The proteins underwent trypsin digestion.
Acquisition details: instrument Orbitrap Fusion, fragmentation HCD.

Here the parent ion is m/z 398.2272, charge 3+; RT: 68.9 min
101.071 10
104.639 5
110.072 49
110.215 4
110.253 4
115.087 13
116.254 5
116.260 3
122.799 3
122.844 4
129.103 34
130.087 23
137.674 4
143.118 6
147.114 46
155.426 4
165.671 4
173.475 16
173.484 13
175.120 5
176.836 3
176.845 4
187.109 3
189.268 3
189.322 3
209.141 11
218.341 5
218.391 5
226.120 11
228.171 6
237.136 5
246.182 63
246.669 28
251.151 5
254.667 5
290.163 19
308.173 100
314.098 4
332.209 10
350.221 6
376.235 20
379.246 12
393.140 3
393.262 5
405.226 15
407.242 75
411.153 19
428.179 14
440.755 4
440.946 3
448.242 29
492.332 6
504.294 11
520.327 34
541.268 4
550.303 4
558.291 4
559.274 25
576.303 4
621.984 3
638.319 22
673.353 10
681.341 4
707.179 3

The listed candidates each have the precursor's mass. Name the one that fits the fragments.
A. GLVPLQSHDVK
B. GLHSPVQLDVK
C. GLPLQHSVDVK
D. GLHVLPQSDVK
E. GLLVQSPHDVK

D, peptide GLHVLPQSDVK. b and y ions with a match: 2 for A, 3 for B, 2 for C, 8 for D and 2 for E.

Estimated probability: 99%
Peak labels: Q immonium at 101.071 | H immonium at 110.072 | y(1)-H2O at 129.103 | y(1)-NH3 at 130.087 | a(2) at 143.118 | y(1) at 147.114 | internal-HV-CO at 209.141 | internal-PQ at 226.120 | y(2)-H2O at 228.171 | internal-HV at 237.136 | y(2) at 246.182 | internal-LH at 251.151 | b(3)-H2O at 290.163 | b(3) at 308.173 | internal-LHV at 350.221 | a(4) at 379.246 | b(4) at 407.242 | internal-PQSD at 428.179 | y(4) at 448.242 | a(5) at 492.332 | b(5) at 520.327 | y(5)-H2O at 558.291 | y(5)-NH3 at 559.274 | y(5) at 576.303 | y(6) at 673.353